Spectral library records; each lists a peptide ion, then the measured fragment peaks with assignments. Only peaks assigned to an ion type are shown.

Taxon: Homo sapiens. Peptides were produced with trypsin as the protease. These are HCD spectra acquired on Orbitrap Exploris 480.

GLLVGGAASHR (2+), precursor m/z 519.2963
110.072: 7 immonium H
143.118: 19 a2
158.092: 4 y1-NH3
171.113: 21 b2
175.119: 17 y1
284.196: 35 b3
312.180: 4 y2
377.705: 7 y8 2+
399.217: 3 y3
434.245: 8 y9 2+
470.250: 6 y4
598.307: 18 y6
638.311: 5 y7-NH3
655.326: 100 y7
754.395: 41 y8
867.487: 9 y9
Assignment confidence: 99%

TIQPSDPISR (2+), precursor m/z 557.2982
158.093: 9 y1-NH3
175.119: 52 y1
187.144: 100 a2
215.138: 45 b2
262.151: 9 y2
441.226: 35 y8-H2O 2+
472.288: 95 y4
587.309: 11 y5
674.348: 10 y6
771.398: 81 y7
899.462: 17 y8
Assignment confidence: 99%

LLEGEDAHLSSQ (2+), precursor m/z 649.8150
110.071: 7 immonium H
130.050: 8 y1-NH3
147.076: 17 y1
199.180: 100 a2
215.140: 7 int LE-CO
216.099: 3 y2-H2O
217.082: 4 y2-NH3
227.175: 39 b2
234.108: 9 y2
243.133: 9 int LE
251.150: 4 int HL
300.156: 2 int LEG
324.131: 3 int DAH
338.181: 13 int HLS
356.219: 2 b3
553.276: 2 y5-H2O
571.286: 11 y5
642.321: 7 y6
757.346: 6 y7
837.412: 3 a8
865.396: 5 b8
886.389: 2 y8
925.404: 4 y9-H2O
926.394: 6 y9-NH3
943.406: 25 y9
1054.439: 18 y10-H2O
1072.454: 37 y10
1185.541: 8 y11
Assignment confidence: 99%